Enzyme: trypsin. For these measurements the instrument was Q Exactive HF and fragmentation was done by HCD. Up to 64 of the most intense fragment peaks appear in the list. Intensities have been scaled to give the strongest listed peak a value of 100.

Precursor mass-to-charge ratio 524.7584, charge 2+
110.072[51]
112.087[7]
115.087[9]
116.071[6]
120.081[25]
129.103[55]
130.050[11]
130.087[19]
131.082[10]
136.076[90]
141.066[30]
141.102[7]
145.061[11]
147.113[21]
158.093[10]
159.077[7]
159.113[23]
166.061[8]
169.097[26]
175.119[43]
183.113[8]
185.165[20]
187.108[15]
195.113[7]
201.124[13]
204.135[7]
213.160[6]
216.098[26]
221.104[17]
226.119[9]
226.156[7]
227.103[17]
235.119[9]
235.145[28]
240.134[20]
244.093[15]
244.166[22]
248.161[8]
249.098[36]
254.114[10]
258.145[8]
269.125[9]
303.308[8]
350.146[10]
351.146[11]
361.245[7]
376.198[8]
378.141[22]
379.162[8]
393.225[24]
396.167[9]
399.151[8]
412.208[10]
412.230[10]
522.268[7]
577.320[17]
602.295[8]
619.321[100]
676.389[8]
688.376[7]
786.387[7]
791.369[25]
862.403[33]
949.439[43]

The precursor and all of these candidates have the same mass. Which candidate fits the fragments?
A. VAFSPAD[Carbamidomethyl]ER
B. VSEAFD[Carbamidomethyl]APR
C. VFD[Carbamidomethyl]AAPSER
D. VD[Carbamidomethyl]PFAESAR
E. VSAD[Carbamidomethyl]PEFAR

E, which is VSAD[Carbamidomethyl]PEFAR. Totals of matched b and y ions: 2 for A, 4 for B, 2 for C, 2 for D and 9 for E.

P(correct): 90%
Assignments: Imm-R-NH3 at 112.087; Imm-F at 120.081; y1-NH3 at 158.093; a2 at 159.113; b2-H2O at 169.097; y1 at 175.119; b2 at 187.108; b3-H2O at 240.134; b3 at 258.145; y3-NH3 at 376.198; y3 at 393.225; internal D[Carbamidomethyl]PE at 399.151; y4 at 522.268; y5-NH3 at 602.295; y5 at 619.321; y6 at 791.369; y7 at 862.403; y8 at 949.439